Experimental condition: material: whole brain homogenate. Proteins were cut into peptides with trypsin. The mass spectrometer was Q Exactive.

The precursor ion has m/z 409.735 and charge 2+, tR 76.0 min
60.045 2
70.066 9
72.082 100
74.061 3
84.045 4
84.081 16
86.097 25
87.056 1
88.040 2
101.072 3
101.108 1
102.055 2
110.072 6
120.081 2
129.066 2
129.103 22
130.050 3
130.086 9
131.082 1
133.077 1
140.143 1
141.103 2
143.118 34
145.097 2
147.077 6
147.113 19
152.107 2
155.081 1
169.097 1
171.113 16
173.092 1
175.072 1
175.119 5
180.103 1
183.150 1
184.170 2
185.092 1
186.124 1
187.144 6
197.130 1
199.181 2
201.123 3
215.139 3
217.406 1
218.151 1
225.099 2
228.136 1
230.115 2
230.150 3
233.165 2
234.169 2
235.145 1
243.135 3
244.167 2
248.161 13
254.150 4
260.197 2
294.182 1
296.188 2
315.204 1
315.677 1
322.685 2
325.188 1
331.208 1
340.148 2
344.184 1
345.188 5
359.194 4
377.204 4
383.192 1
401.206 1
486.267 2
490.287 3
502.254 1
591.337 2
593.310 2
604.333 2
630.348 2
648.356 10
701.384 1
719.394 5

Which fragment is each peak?
* 147.113 = y1
* 248.161 = y2
* 377.204 = y3
* 490.287 = y4
* 591.337 = y5
* 648.356 = y6
* 719.394 = y7
* 171.113 = b2
* 228.136 = b3
* 129.103 = y1-H2O
* 130.086 = y1-NH3
* 230.150 = y2-H2O
* 359.194 = y3-H2O
* 630.348 = y6-H2O
* 315.677 = y6-H2O 2+
* 701.384 = y7-H2O
* 143.118 = a2
* 101.072 = int AG-CO
* 129.066 = int AG
* 187.144 = int TL-CO
* 197.130 = int TL-H2O
* 215.139 = int TL
* 230.115 = int AGT
* 243.135 = int LE
* 344.184 = int TLE
* 401.206 = int GTLE
* 72.082 = imm V
* 74.061 = imm T
* 84.045 = imm E-H2O
* 84.081 = imm K-NH3
* 86.097 = imm L/I
* 101.108 = imm K
* 102.055 = imm E

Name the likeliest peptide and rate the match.
VAGTLETK (prob. 99%)

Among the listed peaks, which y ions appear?
y1, y2, y3, y4, y5, y6 and y7.